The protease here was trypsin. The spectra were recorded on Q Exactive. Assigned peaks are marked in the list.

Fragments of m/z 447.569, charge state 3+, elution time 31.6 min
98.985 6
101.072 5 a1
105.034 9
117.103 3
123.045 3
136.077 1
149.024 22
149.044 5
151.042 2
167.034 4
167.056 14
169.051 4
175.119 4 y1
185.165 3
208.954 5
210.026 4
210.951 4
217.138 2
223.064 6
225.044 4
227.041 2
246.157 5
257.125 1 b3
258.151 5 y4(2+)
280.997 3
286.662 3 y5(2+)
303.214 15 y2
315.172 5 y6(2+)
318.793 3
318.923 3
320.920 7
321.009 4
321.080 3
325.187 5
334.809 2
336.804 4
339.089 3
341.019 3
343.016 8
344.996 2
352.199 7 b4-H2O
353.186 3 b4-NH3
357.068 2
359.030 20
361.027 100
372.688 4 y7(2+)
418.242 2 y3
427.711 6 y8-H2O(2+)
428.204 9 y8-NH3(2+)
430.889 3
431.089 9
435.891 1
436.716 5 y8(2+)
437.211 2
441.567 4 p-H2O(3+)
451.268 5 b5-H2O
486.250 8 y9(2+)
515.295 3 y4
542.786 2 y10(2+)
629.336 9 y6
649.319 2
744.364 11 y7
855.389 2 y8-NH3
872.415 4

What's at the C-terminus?
Arginine, written R.

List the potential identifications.
#1 QGALVQDGGPDKR [99%]

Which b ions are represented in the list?
b3.

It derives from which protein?
Uncharacterized protein (Tc00.1047053509319.50, Q4D895, Trypanosoma cruzi), residues 378 to 390 (shared; other genes: 1).

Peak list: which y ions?
y1, y2, y3, y4, y5, y6, y7, y8, y9 and y10.

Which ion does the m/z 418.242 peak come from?
That's y3 at m/z 418.242, in other words the last 3 residues (DKR), charge 1+.